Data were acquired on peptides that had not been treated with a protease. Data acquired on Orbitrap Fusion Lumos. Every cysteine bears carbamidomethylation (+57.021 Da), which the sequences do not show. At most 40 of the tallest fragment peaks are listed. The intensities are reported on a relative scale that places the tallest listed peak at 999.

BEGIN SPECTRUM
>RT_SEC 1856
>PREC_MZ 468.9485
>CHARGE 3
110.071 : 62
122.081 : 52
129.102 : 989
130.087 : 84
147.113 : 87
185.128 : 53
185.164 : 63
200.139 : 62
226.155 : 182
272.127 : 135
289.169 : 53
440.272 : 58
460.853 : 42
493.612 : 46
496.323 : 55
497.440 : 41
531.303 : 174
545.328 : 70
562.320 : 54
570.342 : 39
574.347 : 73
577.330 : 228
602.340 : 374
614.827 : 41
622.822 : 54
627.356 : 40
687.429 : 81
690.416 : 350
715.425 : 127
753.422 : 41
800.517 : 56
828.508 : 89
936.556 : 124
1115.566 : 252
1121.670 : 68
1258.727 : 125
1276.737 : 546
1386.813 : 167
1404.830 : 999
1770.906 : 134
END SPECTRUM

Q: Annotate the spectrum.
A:
- 147.11: y1 +K
- 440.27: y3 +RH
- 577.33: y4 +H
- 289.17: y4^2+
- 690.42: y5 +I
- 531.30: b4
- 602.34: b5 +A
- 715.43: b6 +I
- 828.51: b7 +I
- 1121.67: b9 +HR
- 1258.73: b10 +H
- 129.10: y1-H2O
- 130.09: y1-NH3
- 574.35: a5
- 687.43: a6
- 800.52: a7
- 1404.83: p
- 110.07: immonium H

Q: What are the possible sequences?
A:
- RLFNAIIHRHK: 99%

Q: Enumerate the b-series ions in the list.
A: b4, b5, b6, b7, b9 and b10.

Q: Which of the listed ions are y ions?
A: y1, y3, y4 and y5.

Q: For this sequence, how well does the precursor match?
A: The calculated m/z is 468.9493, so the error is -1.8 ppm.